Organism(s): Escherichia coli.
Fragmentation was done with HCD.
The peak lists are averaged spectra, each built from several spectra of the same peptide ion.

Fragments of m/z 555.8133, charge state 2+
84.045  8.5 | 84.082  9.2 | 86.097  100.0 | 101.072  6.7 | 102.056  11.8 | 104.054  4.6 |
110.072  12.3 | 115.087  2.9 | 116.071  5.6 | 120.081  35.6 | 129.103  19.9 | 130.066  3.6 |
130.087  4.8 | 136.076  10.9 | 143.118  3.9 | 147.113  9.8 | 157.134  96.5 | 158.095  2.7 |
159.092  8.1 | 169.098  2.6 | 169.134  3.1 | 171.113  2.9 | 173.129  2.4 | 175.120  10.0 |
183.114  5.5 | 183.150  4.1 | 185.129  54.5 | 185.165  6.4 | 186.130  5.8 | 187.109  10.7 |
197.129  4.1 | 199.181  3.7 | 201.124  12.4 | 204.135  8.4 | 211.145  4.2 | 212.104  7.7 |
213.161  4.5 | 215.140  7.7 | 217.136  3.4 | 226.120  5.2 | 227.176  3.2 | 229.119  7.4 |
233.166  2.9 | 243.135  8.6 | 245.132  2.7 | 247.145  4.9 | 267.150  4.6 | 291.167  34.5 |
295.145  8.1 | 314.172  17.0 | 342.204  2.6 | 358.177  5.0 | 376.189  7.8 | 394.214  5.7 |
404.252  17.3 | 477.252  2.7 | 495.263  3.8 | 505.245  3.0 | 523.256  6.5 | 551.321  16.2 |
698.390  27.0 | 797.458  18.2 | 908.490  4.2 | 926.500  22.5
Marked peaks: 147.113 is y1, 204.135 is y2, 291.167 is y3, 404.252 is y4, 551.321 is y5, 698.390 is y6, 797.458 is y7, 926.500 is y8, 185.129 is b2, 314.172 is b3, 129.103 is y1-18, 130.087 is y1-17, 187.109 is y2-17, 908.490 is y8-18, 157.134 is a2, 173.129 is int. IS-28, 183.114 is int. IS-18, 201.124 is int. IS, 215.140 is int. LE-28, 229.119 is int. EV, 243.135 is int. LE, 247.145 is int. VF, 267.150 is int. FF-28, 295.145 is int. FF, 342.204 is int. LEV, 358.177 is int. EVF-18, 376.189 is int. EVF, 394.214 is int. VFF, 495.263 is int. FFIS, 523.256 is int. EVFF, 84.045 is immonium E-18, 84.082 is immonium K-17, 86.097 is immonium L/I, 102.056 is immonium E, 120.081 is immonium F, 186.130 is b2 M+1
Possible sequences:
* ALEVFFISGK (prob. 99%)
Calculated monoisotopic mass: 1109.6121 Da
Intensity explained: 82%
Cleavages seen: 8 of 9
Protein's organism: Escherichia coli
Stretches of unproven order: A1-L2